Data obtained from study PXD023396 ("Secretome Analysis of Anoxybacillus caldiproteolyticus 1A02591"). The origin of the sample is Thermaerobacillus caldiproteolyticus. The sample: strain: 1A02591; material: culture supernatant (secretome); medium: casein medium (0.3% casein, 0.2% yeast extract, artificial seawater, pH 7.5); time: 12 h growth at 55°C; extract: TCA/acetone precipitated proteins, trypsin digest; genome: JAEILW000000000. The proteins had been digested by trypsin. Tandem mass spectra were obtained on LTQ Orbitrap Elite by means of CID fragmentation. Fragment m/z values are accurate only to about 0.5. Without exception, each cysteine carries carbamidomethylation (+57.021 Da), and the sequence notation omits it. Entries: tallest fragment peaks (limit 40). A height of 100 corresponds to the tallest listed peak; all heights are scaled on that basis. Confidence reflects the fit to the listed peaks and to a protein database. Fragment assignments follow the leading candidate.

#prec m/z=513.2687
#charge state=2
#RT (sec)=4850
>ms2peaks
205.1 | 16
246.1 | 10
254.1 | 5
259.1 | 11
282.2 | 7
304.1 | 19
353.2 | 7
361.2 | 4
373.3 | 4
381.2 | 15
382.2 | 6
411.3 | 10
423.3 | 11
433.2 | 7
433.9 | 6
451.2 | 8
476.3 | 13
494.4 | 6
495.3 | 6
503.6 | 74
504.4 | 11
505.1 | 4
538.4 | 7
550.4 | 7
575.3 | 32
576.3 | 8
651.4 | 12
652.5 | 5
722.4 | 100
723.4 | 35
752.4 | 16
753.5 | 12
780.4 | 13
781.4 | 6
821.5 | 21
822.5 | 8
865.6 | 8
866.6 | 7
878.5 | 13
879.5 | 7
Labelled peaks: 246.1 y2 +VK; 361.2 y3 +D; 476.3 y4 +N(deam); 575.3 y5 +V; 722.4 y6 +F; 821.5 y7 +V; 411.3 y7 2+; 878.5 y8 +G; 205.1 b2 +FG; 304.1 b3 +V; 451.2 b4 +F; 550.4 b5 +V; 780.4 b7 +N(deam)D; 433.2 b4-H2O; 423.3 a4; 576.3 y5 isotope; 723.4 y6 isotope; 781.4 b7 isotope; 822.5 y7 isotope
Putative peptide: FGVFVN(deam)DVK
Chance of being right: 0.99
Mods: deamidation on N6
Formula: C49H72N10O14
Monoisotopic mass: 1024.5229 Da
Error: -0.1 ppm
Matched intensity: 59%
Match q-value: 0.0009
Protein: Dihydrolipoyl dehydrogenase (HNR31_000138, A0A7W0BYF8)
Location: 69-77
Measured neutral mass: 1024.523 Da